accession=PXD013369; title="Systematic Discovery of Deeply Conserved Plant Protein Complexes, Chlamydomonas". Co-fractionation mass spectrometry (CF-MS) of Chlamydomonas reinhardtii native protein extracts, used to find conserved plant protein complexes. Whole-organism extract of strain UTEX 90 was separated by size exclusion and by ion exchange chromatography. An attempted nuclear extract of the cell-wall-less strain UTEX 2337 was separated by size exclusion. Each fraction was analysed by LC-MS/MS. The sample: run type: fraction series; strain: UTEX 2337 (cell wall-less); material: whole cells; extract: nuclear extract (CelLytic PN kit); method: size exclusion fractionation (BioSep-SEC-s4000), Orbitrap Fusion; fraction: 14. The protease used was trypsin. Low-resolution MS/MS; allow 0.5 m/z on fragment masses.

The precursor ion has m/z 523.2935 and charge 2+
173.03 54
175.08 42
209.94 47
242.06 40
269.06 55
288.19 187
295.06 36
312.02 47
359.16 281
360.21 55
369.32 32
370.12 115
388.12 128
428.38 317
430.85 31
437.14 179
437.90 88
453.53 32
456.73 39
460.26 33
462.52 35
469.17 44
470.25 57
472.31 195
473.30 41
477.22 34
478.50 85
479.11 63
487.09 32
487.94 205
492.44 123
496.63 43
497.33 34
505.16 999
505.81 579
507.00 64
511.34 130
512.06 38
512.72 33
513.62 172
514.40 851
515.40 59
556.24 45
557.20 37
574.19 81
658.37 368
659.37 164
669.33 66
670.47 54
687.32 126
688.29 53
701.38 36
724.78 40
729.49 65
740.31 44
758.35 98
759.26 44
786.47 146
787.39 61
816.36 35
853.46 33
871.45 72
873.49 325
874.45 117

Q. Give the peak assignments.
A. 175.08: y1 +R | 288.19: y2 +L | 359.16: y3 +A | 472.31: y4 +L | 658.37: y5 +W | 729.49: y6 +A | 786.47: y7 +G | 873.49: y8 +S | 437.14: y8^2+ | 487.94: y9^2+ +T | 173.03: b2 +AT | 388.12: b5 +SGA | 574.19: b6 +W | 687.32: b7 +L | 758.35: b8 +A | 871.45: b9 +L | 428.38: y8-H2O^2+ | 242.06: b3-H2O | 370.12: b5-H2O | 556.24: b6-H2O | 669.33: b7-H2O | 740.31: b8-H2O | 853.46: b9-H2O | 514.40: parent-H2O^2+ | 473.30: y4 isotope | 659.37: y5 isotope | 688.29: b7 isotope | 759.26: b8 isotope | 787.39: y7 isotope | 874.45: y8 isotope

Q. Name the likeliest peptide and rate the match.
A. ATSGAWLALR
Confidence: high

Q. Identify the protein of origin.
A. Myb-like domain-containing protein (CHLRE_03g144907v5, A0A2K3DV79), residues 434 to 443.

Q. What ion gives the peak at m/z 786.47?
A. It is y7 at m/z 786.47: the last 7 residues (GAWLALR), charge 1+.